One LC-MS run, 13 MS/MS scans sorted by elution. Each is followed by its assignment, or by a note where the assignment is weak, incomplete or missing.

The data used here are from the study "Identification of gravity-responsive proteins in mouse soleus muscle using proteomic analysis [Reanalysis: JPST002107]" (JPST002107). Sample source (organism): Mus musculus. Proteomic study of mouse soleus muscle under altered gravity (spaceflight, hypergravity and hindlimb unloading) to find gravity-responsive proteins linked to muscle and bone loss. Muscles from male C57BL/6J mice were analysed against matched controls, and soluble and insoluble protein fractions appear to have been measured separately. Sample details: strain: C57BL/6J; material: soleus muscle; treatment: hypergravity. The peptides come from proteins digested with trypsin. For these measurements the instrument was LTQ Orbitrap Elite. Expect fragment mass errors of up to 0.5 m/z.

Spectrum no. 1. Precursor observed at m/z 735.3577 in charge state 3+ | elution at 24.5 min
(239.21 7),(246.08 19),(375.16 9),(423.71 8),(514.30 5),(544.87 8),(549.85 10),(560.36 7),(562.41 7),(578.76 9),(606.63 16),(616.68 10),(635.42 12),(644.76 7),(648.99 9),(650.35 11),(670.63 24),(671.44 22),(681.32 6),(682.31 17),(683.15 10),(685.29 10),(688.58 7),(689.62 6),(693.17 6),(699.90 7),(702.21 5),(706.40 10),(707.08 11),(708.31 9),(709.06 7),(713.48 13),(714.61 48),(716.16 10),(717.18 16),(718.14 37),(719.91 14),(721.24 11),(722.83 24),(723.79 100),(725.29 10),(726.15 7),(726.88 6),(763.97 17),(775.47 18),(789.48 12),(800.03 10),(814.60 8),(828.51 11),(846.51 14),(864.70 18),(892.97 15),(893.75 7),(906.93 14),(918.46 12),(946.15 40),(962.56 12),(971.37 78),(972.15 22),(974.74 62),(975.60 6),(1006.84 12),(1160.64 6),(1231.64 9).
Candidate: QKYEETHAELEASQK[Carbamidomethyl]EAR, probability 0.65; or QKYEETHAELEASQKE[Carbamidomethyl]AR, probability 0.10
Fragment annotation under the best match: {"b2-H2O": 239.21, "y2": 246.08, "y3": 375.16, "y9++": 544.87, "b9-H2O++": 549.85, "y4": 560.36, "y16+++ or a5": 650.35, "y5": 688.58, "b12-H2O++": 706.40, "y12++": 713.48, "y13++": 763.97, "y6": 775.47, "y14++ or y7-H2O": 828.51, "y7": 846.51, "y15++": 892.97, "b16-H2O++ or b16-NH3++": 971.37, "y16++": 974.74}

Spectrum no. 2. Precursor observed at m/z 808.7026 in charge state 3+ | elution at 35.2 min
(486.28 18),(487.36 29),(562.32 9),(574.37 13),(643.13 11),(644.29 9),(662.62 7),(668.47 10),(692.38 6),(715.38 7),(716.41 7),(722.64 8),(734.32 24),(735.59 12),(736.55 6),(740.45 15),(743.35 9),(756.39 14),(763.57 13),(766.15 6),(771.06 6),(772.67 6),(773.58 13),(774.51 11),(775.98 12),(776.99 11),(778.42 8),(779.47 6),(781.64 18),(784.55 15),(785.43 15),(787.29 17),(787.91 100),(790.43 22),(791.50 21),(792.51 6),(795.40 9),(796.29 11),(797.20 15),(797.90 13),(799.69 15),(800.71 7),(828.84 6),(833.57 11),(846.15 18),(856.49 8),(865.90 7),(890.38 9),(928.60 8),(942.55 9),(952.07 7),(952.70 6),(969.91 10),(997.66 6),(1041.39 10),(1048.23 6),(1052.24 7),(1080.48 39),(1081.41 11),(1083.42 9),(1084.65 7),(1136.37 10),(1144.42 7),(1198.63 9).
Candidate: HQGVM[Oxidation]VGMGQK[Carbamidomethyl]DSYVGDEAQSK, probability 0.60; or HQGVM[Oxidation]VGMGQKD[Carbamidomethyl]SYVGDEAQSK, probability 0.10
Fragment annotation under the best match: {"y5": 562.32, "b6 or y18+++": 668.47, "y12++": 692.38, "y7-H2O": 716.41, "y7": 734.32, "y13++": 756.39, "b14++": 796.29, "y8": 833.57, "b15++": 846.15, "b8": 856.49, "y17++": 928.60, "b10": 1041.39, "y20++": 1080.48, "y10": 1083.42, "y11": 1198.63}

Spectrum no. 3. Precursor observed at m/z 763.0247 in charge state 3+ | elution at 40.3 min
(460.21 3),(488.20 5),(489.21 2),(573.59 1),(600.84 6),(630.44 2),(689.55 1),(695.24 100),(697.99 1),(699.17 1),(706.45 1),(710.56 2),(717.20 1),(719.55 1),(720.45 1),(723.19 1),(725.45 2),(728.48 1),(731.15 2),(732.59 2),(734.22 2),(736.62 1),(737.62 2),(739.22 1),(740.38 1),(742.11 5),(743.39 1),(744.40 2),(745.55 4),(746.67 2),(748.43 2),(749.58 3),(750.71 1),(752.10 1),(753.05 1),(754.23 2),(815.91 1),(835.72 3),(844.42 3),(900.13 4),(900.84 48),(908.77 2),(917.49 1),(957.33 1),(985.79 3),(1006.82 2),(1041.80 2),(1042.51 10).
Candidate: unassigned

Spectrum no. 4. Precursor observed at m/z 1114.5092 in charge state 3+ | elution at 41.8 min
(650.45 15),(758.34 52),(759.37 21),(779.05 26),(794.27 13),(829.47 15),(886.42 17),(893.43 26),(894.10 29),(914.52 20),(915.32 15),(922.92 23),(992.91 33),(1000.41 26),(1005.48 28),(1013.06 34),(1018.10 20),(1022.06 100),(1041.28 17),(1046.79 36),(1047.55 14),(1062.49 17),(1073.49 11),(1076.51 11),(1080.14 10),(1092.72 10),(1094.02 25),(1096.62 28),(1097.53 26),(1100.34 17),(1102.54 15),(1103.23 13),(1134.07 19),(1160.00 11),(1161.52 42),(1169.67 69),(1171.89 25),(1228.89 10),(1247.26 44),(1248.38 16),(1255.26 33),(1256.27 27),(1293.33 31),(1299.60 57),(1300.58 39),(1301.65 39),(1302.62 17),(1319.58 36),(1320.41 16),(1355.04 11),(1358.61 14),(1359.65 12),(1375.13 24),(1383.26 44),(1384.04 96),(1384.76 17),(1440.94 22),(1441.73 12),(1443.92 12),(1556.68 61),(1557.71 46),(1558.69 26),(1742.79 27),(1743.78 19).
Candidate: GFSGLDGAKGDAGPAGP[Oxidation]KGEP[Oxidation]GSP[Oxidation]GENGAP[Oxidation]GQMGPR, probability 0.25; or GFSGLDGAKGDAGP[Oxidation]AGPKGEP[Oxidation]GSP[Oxidation]GENGAP[Oxidation]GQMGPR, probability 0.15
Fragment annotation under the best match: {"y13++": 650.45, "y7": 758.34, "y7 isotope": 759.37, "y16++": 779.05, "y8": 829.47, "y9": 886.42, "b20++": 893.43, "y20++": 992.91, "y10": 1000.41, "b11": 1005.48, "b23-H2O++": 1013.06, "b23++": 1022.06, "y34+++": 1046.79, "b12": 1076.51, "y25-H2O++": 1160.00, "b26++": 1171.89, "b27++": 1228.89, "y27++": 1255.26, "y13": 1299.60, "y13 isotope": 1300.58, "y28++": 1319.58, "y29++": 1355.04, "b16": 1358.61, "b16 isotope": 1359.65, "y30++": 1383.26, "y31++": 1440.94, "y16": 1556.68, "y16 isotope": 1557.71, "y18": 1742.79, "y18 isotope": 1743.78}

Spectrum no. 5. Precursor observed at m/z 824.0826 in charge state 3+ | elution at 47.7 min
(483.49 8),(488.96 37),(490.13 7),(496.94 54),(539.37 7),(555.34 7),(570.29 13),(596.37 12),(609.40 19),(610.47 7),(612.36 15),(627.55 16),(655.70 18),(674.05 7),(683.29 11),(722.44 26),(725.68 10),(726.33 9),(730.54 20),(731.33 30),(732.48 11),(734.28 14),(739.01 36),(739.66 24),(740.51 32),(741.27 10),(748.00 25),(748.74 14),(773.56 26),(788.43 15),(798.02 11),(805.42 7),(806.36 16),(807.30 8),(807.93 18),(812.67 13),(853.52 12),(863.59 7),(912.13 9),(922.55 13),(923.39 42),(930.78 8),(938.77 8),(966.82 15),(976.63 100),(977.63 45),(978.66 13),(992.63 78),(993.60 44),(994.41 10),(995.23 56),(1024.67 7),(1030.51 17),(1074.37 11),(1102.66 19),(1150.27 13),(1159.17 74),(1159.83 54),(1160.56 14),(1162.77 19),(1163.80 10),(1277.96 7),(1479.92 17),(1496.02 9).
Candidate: GPP[Oxidation]GSAGSP[Oxidation]GKDGLNGLP[Oxidation]GPIGPP[Oxidation]GPR, probability 0.30
Fragment annotation: {"y10++": 488.96, "y5": 539.37, "y6": 596.37, "b17-H2O++": 739.01, "b9": 740.51, "b17++": 748.00, "y16++": 773.56, "y8-H2O": 788.43, "y26+++": 805.42, "y8": 806.36, "y8 isotope": 807.30, "y9": 863.59, "y19++": 922.55, "b22++": 966.82, "y10": 976.63, "y10 isotope": 977.63, "y22++": 1030.51}

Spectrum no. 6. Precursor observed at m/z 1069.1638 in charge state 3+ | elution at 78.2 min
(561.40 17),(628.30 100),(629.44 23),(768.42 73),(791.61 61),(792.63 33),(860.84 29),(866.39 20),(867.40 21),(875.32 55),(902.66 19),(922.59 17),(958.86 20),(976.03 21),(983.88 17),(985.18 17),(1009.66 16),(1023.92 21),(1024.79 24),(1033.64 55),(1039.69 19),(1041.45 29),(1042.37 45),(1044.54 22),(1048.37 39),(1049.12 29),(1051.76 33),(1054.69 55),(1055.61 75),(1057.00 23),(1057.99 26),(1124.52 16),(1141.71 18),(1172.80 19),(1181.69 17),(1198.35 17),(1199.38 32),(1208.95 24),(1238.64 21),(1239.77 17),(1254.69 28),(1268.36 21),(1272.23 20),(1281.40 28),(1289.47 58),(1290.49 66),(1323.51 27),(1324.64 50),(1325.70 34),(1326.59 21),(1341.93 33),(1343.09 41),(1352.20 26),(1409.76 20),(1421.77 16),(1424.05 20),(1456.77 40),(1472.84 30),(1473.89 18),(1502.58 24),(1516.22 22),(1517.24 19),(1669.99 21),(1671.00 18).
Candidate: C[Carbamidomethyl]DIDIRK[Carbamyl]DLYANNVM[Oxidation]SGGTTMYPGIADR, probability 0.40
Fragment annotation: {"y6": 628.30, "y6 isotope": 629.44, "y7": 791.61, "y7 isotope": 792.63, "b14++": 867.40, "y8": 922.59, "b18++ or b8-H2O": 1041.45, "y10": 1124.52, "b9": 1172.80, "y11": 1181.69, "b21-H2O++": 1199.38, "y12": 1238.64, "y12 isotope": 1239.77, "b22++": 1289.47, "y14": 1472.84, "y14 isotope": 1473.89, "b27++": 1516.22}

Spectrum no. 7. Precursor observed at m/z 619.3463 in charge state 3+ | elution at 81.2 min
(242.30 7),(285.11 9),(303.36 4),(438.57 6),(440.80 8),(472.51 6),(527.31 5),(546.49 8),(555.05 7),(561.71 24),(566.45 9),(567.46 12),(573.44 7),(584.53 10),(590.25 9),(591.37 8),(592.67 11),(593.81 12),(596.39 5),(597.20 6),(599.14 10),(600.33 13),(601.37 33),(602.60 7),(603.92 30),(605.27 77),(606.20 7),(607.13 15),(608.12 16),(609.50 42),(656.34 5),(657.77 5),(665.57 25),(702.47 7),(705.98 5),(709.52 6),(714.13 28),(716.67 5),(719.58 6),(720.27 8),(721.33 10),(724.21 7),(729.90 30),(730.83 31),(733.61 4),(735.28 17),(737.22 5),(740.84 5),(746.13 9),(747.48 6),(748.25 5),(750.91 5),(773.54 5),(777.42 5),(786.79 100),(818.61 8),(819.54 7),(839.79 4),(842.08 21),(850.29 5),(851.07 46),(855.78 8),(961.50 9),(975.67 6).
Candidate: [Carbamyl]-IQLELNQVKSEIDRK, probability 0.75
Fragment annotation: {"b2": 285.11, "y2": 303.36, "b4": 527.31, "b9-H2O++": 546.49, "y14+++": 567.46, "b10++": 599.14, "y11++": 665.57, "y12++": 729.90, "y6": 747.48, "y13++": 786.79}

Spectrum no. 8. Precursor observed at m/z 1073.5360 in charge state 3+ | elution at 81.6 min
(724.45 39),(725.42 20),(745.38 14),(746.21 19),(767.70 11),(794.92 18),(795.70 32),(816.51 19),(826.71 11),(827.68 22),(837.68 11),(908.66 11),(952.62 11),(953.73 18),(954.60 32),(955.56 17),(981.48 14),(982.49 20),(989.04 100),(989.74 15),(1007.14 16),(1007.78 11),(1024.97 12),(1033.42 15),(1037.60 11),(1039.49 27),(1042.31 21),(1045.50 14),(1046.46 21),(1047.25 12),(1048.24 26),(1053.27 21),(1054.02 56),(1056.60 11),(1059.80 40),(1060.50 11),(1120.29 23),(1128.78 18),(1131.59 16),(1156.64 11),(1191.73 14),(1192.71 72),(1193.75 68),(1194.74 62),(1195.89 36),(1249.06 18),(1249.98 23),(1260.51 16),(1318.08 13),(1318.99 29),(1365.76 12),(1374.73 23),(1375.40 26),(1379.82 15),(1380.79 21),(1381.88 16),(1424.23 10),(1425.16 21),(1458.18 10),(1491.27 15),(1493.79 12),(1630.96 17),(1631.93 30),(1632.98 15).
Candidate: TTGIVLDSGDGVTHNVPIYEGYALPHAIMR + a sodium ion in place of a proton (+21.982 Da) (site open), probability 0.40
Fragment annotation: {"y6": 724.45, "y6 isotope": 725.42, "b15++": 745.38, "b16++": 794.92, "y7": 837.68, "y8": 908.66, "b10 or b19++": 981.48, "b20++": 1046.46, "y10": 1128.78, "b23++": 1191.73, "y23++": 1249.06, "y24++": 1318.08, "y14": 1630.96}

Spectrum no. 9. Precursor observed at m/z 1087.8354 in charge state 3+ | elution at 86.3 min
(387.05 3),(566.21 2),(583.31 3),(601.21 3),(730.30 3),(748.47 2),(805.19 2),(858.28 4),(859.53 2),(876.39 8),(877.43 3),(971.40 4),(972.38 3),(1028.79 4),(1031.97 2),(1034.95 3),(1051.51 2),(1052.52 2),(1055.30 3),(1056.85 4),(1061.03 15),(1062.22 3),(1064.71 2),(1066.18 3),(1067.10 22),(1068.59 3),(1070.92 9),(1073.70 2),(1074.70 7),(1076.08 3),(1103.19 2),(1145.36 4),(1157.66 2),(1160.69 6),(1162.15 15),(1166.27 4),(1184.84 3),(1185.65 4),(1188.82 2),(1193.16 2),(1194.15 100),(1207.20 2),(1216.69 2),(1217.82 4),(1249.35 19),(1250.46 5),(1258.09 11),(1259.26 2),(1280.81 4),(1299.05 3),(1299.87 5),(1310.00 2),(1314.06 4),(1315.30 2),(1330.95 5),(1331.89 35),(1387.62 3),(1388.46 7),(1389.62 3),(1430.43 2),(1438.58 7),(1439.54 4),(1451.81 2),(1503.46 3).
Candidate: C[Carbamidomethyl]PETLFQPSFIGM[Oxidation]ESAGIH[Carbamidomethyl]ETTYNSIMK, probability 0.15; or C[Carbamidomethyl]PETLFQPSFIGMESAGIH[Carbamidomethyl]ETTYNSIM[Oxidation]K, probability 0.05; or C[Carbamidomethyl]PETLFQPSFIGM[Oxidation]ESAGIHE[Carbamidomethyl]TTYNSIMK, probability 0.05; or C[Carbamidomethyl]PETLFQPSFIGM[Oxidation]ESAGIHETTYNSIM[Carbamidomethyl]K, probability 0.05
Fragment annotation under the best match: {"b3": 387.05, "b5-H2O": 583.31, "b5": 601.21, "b6-H2O": 730.30, "b6": 748.47, "b7-H2O": 858.28, "b7": 876.39, "b7 isotope": 877.43, "y17++": 971.40, "y9-H2O": 1068.59, "y24++": 1387.62}

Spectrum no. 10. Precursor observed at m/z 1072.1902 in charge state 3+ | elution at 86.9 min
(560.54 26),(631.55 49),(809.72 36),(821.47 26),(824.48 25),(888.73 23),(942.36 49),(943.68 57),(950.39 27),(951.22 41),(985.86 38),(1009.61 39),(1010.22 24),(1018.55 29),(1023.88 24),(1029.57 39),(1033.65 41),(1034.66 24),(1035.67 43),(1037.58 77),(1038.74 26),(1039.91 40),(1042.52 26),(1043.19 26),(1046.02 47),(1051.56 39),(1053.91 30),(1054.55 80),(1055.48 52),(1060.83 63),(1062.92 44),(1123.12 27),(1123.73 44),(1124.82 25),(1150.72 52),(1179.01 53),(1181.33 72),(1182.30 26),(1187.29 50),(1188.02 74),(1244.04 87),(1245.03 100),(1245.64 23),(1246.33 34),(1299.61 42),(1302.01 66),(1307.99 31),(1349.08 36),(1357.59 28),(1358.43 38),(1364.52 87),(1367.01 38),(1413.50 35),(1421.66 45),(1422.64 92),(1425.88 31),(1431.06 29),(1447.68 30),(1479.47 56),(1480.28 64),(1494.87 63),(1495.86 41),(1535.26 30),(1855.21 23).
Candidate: EKNDLQLQ[Deamidated]VQAEAEGLADAEERC[Carbamidomethyl]DQLIK, probability 0.40; or EKNDLQ[Deamidated]LQVQAEAEGLADAEERC[Carbamidomethyl]DQLIK, probability 0.20; or EKNDLQLQVQ[Deamidated]AEAEGLADAEERC[Carbamidomethyl]DQLIK, probability 0.15; or EKN[Deamidated]DLQLQVQAEAEGLADAEERC[Carbamidomethyl]DQLIK, probability 0.10
Fragment annotation under the best match: {"y10++": 631.55, "y14++": 809.72, "b7-NH3": 824.48, "y18++": 1009.61, "y27+++": 1029.57, "y20++": 1123.12, "y21++": 1188.02, "y22++": 1244.04, "y23++": 1307.99, "b24++": 1357.59, "y24++": 1364.52, "b25++": 1421.66, "y25++": 1422.64, "y12": 1447.68, "y26++": 1479.47}

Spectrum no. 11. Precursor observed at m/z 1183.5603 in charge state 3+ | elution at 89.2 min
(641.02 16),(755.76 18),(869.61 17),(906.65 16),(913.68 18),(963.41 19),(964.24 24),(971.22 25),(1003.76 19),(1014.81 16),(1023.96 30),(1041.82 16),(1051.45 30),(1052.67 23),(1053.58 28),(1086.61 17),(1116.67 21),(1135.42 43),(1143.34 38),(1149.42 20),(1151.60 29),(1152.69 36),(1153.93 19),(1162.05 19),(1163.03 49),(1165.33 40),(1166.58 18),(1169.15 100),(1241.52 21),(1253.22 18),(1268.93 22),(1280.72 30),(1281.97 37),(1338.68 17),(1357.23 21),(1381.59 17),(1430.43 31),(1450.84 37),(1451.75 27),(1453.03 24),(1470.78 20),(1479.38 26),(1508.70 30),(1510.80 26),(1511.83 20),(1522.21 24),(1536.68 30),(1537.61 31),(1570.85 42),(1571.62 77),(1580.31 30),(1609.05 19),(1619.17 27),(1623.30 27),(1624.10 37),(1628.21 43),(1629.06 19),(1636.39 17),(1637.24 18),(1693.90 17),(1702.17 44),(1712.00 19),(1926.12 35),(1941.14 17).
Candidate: FRC[Carbamidomethyl]PETLFQPSFIGMESAGIH[Carbamidomethyl]ETTYNSIMK, probability 0.35; or FRC[Carbamidomethyl]PETLFQPSFIGMESAGIHE[Carbamidomethyl]TTYNSIMK, probability 0.20; or FRC[Carbamidomethyl]PETLFQPSFIGMESAGIHETTYNSIM[Carbamidomethyl]K, probability 0.10
Fragment annotation under the best match: {"y10++": 641.02, "y15++": 869.61, "b15++": 906.65, "y17++": 963.41, "b16++": 971.22, "b17++": 1014.81, "b8": 1051.45, "y9": 1086.61, "b20++": 1135.42, "a9": 1151.60, "y10": 1280.72, "y25++": 1430.43, "y12": 1450.84, "y12 isotope": 1451.75, "b25++": 1479.38, "b12": 1510.80, "b12 isotope": 1511.83, "b26++": 1536.68, "b27-H2O++": 1570.85, "y14": 1609.05, "y28++": 1623.30, "b28++": 1636.39, "b29++": 1702.17, "y17": 1926.12, "b16": 1941.14}

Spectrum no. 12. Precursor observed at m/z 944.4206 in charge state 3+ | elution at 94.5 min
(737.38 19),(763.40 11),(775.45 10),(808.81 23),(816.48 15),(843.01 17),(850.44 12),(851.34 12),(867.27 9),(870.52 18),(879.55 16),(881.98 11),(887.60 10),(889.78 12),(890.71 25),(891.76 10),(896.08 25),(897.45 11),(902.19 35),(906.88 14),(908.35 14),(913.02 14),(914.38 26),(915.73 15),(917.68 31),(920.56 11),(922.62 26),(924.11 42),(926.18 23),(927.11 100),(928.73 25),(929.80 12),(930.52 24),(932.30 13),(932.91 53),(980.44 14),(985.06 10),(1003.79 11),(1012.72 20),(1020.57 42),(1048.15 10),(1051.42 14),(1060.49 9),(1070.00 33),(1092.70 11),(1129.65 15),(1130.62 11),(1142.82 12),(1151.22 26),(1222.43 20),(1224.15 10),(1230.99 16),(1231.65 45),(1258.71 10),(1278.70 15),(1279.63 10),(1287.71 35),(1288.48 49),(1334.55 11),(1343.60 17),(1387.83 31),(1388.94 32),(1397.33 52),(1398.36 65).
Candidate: EKLC[Carbamidomethyl]YVALDFENEMATAASSSSLEK with a calcium ion in place of two protons (+37.947 Da) (unlocalised), probability 0.40
Fragment annotation: {"y7": 737.38, "b6-H2O": 775.45, "y9": 879.55, "y10": 980.44, "b17++": 1012.72, "b18++": 1048.15, "y11": 1051.42, "y21++": 1151.22, "y22++": 1230.99, "b23++ or y23-H2O++": 1278.70, "y23++": 1287.71}

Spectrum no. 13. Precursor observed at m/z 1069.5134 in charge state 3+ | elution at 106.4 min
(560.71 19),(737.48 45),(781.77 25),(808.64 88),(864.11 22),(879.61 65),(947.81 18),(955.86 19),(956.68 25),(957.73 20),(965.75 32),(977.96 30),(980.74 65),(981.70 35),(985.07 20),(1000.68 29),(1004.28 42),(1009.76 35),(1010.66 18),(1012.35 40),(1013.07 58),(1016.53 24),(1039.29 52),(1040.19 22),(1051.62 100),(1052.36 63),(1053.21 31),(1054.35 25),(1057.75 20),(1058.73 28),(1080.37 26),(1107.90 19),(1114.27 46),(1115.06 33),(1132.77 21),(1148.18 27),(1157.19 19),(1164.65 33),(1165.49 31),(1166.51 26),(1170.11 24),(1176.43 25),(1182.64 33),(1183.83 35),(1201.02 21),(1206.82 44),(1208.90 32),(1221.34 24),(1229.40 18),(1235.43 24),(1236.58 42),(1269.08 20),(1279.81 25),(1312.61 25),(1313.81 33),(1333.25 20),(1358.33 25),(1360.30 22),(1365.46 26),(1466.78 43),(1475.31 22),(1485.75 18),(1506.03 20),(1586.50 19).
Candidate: DIK[Carbamidomethyl]EKLC[Carbamidomethyl]YVALDFENEMATAASSSSLEK, probability 0.10; or DIKEK[Carbamidomethyl]LC[Carbamidomethyl]YVALDFENEMATAASSSSLEK, probability 0.10; or D[Carbamidomethyl]IKEKLC[Carbamidomethyl]YVALDFENEMATAASSSSLEK, probability 0.05; or DIKE[Carbamidomethyl]KLC[Carbamidomethyl]YVALDFENEMATAASSSSLEK, probability 0.05
Fragment annotation under the best match: {"y7": 737.48, "y8": 808.64, "y9": 879.61, "y18-H2O++": 956.68, "y18++": 965.75, "y10": 980.74, "y10 isotope": 981.70, "b16-H2O++": 1004.28, "b16++": 1013.07, "y11": 1051.62, "b18++": 1114.27, "b19++": 1164.65, "y12": 1182.64, "b9": 1206.82, "y23++": 1269.08, "b12": 1506.03}